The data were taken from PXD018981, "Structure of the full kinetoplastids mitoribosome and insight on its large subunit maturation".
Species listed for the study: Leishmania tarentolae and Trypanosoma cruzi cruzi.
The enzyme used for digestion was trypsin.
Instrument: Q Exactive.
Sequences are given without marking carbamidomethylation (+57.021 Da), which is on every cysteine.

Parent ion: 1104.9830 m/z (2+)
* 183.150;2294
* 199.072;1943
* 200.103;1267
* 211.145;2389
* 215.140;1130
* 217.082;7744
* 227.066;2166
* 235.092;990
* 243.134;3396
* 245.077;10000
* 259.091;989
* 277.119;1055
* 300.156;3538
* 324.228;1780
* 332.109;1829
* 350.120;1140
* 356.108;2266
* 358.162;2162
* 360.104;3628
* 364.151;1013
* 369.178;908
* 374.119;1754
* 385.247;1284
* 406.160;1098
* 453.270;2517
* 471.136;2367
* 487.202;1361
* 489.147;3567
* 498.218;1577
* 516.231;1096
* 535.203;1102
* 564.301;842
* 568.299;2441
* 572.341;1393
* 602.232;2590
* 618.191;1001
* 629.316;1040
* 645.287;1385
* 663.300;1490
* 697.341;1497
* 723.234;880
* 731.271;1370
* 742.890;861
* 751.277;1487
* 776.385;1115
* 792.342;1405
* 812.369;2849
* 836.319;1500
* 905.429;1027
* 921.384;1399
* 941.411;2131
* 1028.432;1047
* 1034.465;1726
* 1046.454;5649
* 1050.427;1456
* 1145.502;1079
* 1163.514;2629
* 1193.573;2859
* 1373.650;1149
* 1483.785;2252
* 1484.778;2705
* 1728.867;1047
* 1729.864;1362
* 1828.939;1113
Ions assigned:
- 235.092: y(2)
- 350.120: y(3)
- 723.234: y(6)
- 836.319: y(7)
- 1046.454: y(9)
- 243.134: b(2)
- 300.156: b(3)
- 629.316: b(6)
- 776.385: b(7)
- 905.429: b(8)
- 1034.465: b(9)
- 1163.514: b(10)
- 1373.650: b(12)
- 217.082: y(2)-H2O
- 332.109: y(3)-H2O
- 1145.502: b(10)-H2O
- 215.140: a(2)
- 324.228: internal PIL
- 356.108: internal EDE-H2O
- 358.162: internal LED
- 360.104: internal DED
- 364.151: internal SEF
- 374.119: internal EDE
- 406.160: internal EFE
- 453.270: internal EPIL
- 487.202: internal LEDE
- 489.147: internal EDED
- 535.203: internal EFEE
- 568.299: internal PILED
- 697.341: internal PILEDE
Best match: IEGISEFEEEPILEDEDES
Probability correct: 99%
PTMs: none
Mass error: +1.5 ppm
Protein: Uncharacterized protein (LtaPh_3215351, A0A640KQ23)
Protein positions: 129-147
Observed mass: 2207.951 Da
Order taken from the database: I1-E2, I4-E6, P11-I12, E14-E16, E18-S19